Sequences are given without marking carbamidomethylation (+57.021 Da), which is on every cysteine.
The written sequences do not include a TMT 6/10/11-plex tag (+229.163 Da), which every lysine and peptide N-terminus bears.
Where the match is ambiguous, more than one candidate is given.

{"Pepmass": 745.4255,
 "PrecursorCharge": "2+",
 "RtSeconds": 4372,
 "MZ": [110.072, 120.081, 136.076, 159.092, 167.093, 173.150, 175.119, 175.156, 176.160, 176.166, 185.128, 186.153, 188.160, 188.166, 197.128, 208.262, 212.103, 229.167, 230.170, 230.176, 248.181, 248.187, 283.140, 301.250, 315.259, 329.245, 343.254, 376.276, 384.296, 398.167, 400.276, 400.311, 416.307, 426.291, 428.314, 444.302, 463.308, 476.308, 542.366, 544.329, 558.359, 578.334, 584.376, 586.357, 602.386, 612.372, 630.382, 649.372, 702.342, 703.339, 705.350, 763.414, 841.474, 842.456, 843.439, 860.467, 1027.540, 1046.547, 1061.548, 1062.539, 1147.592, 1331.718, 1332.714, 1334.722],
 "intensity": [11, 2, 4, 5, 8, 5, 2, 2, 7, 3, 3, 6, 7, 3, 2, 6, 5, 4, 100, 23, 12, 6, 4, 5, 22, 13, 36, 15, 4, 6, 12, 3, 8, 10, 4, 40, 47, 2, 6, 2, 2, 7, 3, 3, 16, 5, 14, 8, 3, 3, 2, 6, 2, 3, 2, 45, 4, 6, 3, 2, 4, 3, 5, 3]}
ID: LTWPNADSK - 0.99
Chemical formula: C62[13C]8H110N14[15N]2O19
Share of listed intensity explained: 68%
Bond coverage: 8 of 8
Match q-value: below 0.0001
Assigned peaks:
m/z 159.092: Imm-W
m/z 212.103: internal-PN
m/z 230.170: tag ion
m/z 283.140: internal-PNA
m/z 315.259: a1
m/z 343.254: b1
m/z 376.276: y1
m/z 398.167: internal-PNAD
m/z 416.307: a2
m/z 426.291: b2-H2O
m/z 444.302: b2
m/z 463.308: y2
m/z 578.334: y3
m/z 602.386: a3
m/z 612.372: b3-H2O
m/z 630.382: b3
m/z 649.372: y4
m/z 763.414: y5
m/z 841.474: b5
m/z 842.456: y6-H2O
m/z 843.439: y6-NH3
m/z 860.467: y6
m/z 1027.540: b7
m/z 1046.547: y7
m/z 1147.592: y8

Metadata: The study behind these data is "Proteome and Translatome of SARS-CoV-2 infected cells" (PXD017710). The sample comes from Homo sapiens. Digestion protease: trypsin. Run on Q Exactive HF, fragmented with HCD.